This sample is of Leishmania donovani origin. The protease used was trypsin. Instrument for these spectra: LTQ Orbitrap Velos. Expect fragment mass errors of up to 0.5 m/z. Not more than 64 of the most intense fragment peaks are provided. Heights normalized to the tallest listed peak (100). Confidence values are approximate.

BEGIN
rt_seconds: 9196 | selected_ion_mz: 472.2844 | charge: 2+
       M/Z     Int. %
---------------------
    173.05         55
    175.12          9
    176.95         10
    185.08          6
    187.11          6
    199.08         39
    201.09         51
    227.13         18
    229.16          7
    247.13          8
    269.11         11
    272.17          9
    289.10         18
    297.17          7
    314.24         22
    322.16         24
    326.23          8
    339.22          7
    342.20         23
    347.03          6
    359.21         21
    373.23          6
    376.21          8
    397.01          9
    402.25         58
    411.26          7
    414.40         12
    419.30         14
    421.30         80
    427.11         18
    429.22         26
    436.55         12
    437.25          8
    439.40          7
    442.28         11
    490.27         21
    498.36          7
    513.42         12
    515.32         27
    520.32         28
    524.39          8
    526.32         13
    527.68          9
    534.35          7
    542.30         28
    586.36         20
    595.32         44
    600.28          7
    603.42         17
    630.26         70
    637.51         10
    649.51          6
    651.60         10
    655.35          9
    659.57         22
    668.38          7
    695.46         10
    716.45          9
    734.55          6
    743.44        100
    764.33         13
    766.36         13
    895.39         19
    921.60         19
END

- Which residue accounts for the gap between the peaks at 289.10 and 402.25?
  That is a gap of 113.15, so it matches leucine or isoleucine (L/I) (residue mass 113.08).

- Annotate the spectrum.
  175.12 y1; 289.10 y2; 402.25 y3; 515.32 y4; 630.26 y5; 743.44 y6; 201.09 b2; 314.24 b3; 429.22 b4; 542.30 b5; 655.35 b6; 272.17 y2-NH3; 498.36 y4-NH3; 297.17 b3-NH3; 411.26 b4-H2O; 524.39 b5-H2O; 173.05 a2

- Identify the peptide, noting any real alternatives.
  SLLDILNR - 0.99

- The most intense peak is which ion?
  Peak m/z 743.44 -> y6: the last 6 residues (LDILNR), charge 1+.